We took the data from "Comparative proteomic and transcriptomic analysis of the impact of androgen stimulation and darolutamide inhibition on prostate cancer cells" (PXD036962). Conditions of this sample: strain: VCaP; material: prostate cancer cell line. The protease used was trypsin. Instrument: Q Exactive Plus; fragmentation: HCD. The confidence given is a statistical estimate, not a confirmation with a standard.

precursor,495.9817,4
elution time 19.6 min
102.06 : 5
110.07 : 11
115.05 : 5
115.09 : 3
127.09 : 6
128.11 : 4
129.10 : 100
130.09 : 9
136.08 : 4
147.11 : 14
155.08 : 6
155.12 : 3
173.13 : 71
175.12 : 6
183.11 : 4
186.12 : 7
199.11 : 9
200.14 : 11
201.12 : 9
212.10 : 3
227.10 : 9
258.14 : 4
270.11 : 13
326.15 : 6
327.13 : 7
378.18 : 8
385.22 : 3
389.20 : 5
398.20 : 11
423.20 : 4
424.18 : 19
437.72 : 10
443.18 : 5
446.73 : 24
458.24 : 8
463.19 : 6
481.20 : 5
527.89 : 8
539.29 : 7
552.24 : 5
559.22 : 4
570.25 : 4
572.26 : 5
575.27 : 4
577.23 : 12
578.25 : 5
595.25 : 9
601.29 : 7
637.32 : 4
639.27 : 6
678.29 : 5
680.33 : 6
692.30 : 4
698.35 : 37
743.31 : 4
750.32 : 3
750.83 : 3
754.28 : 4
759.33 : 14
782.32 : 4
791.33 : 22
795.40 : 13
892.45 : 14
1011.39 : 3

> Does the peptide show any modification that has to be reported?
Yes, as follows: oxidation on M15.

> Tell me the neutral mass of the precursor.
Neutral mass = 4 × (m/z − 1.00728) = 1979.898 Da.

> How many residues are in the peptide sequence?
The peptide has 17 residues.

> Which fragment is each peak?
y1 147.11, y3 423.20, y3 2+ 212.10, y5 639.27, y6 754.28, y8 1011.39, y9 2+ 570.25, y11 2+ 678.29, y13 2+ 791.33, y13 3+ 527.89, b2 201.12, y1-H2O 129.10, y1-NH3 130.09, y2-H2O 258.14, y5-CH4SO 575.27, y13-CH4SO 2+ 759.33, y13-H2O 2+ 782.32, b2-H2O 183.11, a2 173.13, int. PETD 443.18, imm(E) 102.06

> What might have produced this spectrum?
SLAKPETDKEQDSEM[Oxidation]EK
Chance of being right: 99%
Probably co-isolated: GGGPGPGDPPPSETHK, charge 3, m/z 496.23; its peaks: b2 115.05, b5 326.15, y3 385.22, b8 595.25, y5 601.29, b9 692.30, y6 698.35, y7 795.40, y8 892.45